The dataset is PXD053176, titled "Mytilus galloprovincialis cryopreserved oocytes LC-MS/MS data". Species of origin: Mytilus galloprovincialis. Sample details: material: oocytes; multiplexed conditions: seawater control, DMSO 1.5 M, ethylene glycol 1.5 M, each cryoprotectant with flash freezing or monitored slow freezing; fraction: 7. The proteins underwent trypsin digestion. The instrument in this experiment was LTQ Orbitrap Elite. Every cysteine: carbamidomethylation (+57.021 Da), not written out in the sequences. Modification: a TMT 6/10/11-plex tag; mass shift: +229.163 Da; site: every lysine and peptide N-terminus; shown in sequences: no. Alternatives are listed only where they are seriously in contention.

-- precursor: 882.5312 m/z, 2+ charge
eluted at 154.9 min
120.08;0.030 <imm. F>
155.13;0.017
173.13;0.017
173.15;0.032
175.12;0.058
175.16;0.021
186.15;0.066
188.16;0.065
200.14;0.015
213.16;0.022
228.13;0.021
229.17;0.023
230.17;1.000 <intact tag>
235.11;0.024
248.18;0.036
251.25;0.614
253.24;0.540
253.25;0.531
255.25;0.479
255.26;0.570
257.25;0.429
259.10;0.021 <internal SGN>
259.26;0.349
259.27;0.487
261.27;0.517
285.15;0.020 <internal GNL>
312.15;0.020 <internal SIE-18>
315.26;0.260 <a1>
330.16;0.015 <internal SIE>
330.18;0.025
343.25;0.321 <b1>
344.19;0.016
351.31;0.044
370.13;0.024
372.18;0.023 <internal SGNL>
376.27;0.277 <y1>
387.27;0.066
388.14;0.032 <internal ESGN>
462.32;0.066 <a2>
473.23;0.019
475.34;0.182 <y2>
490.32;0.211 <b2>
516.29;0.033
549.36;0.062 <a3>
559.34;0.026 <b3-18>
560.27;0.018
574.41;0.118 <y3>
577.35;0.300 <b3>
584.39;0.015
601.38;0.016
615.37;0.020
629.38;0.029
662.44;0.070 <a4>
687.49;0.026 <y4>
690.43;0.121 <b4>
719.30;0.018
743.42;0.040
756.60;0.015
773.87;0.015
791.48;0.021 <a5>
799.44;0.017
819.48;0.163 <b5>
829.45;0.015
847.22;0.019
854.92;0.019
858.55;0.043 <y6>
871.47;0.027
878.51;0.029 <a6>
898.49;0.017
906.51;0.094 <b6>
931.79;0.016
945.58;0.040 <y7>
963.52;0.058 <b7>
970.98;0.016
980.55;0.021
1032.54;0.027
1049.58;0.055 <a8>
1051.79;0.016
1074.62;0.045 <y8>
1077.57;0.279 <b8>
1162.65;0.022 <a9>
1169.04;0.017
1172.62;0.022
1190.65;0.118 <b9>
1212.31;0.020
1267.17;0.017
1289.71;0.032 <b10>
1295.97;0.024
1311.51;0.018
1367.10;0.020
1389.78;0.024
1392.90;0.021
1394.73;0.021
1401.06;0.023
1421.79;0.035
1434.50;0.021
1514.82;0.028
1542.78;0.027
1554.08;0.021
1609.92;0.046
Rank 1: LFSIESGNLVVK
Confidence: 99%
PTMs: only the fixed ones | Molecular formula: C76[13C]8H140N16[15N]2O22 | Precursor mass error: -6.8 ppm | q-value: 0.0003 | Source protein: Cadherin domain-containing protein (MGAL_10B018483, A0A8B6CGP2) | Residues: 74-85 | Measured neutral mass: 1763.048 Da | Stretches of unproven order: none
Further peaks fit a co-eluting peptide: GTQLNQMM(+15.99)IDVLR, 2+, precursor 882.46. Ions: y1 175.12, y3 387.27, b3 516.29, y5 615.37, b4 629.38, b5 743.42, b6 871.47